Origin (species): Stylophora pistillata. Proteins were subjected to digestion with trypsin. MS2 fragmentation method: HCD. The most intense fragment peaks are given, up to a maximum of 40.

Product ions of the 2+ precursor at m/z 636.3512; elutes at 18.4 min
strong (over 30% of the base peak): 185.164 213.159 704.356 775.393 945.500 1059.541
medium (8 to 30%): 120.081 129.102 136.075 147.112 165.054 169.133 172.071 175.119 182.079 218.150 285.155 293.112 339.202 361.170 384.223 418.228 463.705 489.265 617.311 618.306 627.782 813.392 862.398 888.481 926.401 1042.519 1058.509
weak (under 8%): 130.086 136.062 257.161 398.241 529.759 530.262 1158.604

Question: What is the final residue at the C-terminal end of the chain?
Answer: K = lysine.

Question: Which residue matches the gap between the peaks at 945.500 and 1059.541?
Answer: Here the gap is 114.041, a match for asparagine (N) with its residue mass of 114.043.

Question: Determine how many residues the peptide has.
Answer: 13 residues in total.

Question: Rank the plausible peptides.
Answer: IVNGIASQAAEAK 99%

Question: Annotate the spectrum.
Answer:
- 129.102: y1-H2O
- 130.086: y1-NH3
- 147.112: y1
- 172.071: int. NG
- 185.164: a2
- 213.159: b2
- 218.150: y2
- 285.155: int. NGI
- 384.223: b4
- 418.228: y4
- 489.265: y5
- 704.356: y7
- 775.393: y8
- 888.481: y9
- 945.500: y10
- 1042.519: y11-NH3
- 1059.541: y11
- 1158.604: y12

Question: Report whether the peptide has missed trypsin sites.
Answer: Missed sites: 0.